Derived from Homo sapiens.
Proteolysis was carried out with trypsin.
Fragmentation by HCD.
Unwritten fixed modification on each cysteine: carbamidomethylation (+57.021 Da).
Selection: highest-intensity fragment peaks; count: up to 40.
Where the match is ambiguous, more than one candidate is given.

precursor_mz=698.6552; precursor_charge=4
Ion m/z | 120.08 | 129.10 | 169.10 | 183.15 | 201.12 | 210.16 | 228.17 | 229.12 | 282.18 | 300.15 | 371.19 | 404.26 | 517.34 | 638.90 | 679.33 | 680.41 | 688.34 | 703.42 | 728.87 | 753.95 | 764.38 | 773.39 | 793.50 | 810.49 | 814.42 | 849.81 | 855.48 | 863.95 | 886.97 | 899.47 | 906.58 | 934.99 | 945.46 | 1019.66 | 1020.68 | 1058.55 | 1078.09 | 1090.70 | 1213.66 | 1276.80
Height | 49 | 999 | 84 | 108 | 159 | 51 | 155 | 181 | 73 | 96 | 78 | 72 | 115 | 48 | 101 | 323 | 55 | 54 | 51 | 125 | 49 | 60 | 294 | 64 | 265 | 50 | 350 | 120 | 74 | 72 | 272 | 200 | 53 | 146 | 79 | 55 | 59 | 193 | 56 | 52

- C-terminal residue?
  Lysine, K.

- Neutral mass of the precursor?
  Neutral mass = 4 × (m/z − 1.00728) = 2790.592 Da.

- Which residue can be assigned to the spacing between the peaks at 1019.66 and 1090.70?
  Taking the difference yields 71.04, in agreement with alanine (A), residue mass 71.04.

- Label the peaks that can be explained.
  120.08: imm F
129.10: y1-18
169.10: int. PA
210.16: b2-18
228.17: b2
282.18: int. PAL
404.26: y3
517.34: y4
638.90: y11(2+)
680.41: y5
703.42: y12(2+)
753.95: y13(2+)
793.50: y6
810.49: y14(2+)
855.48: y23(3+)
886.97: b17(2+)
906.58: y7
1019.66: y8
1078.09: y19(2+)
1090.70: y9
1276.80: y11

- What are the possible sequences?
  KVPALKDGDFTLTESVAILLYLTRK, 99%

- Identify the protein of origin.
  Glutathione S-transferase theta-1 (GSTT1, P30711), residues 53 to 77.

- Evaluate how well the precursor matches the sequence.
  The mass error is +0.8 ppm, as the calculated m/z is 698.6547.

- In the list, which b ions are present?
  b2 and b17.

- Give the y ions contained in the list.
  y3, y4, y5, y6, y7, y8, y9, y11, y12, y13, y14, y19 and y23.